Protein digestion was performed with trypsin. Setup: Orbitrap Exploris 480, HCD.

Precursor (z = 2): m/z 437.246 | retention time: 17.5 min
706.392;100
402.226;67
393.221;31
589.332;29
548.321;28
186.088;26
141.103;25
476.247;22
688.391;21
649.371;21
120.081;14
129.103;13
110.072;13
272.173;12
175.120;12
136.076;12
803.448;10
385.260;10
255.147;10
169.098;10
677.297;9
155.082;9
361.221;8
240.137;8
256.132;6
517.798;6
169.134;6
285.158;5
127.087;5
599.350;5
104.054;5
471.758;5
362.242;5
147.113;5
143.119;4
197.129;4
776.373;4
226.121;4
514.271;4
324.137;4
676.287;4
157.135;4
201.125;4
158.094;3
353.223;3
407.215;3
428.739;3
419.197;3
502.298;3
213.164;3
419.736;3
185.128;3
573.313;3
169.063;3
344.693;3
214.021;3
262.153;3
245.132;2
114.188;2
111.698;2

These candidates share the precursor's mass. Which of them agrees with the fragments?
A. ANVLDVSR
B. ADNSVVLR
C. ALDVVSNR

ANVLDVSR (A).

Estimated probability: 99%
Peak identities: a2 (158.094), b2-17 (169.063), y1 (175.120), b2 (186.088), y2 (262.153), b3 (285.158), y3 (361.221), y4 (476.247), y5 (589.332)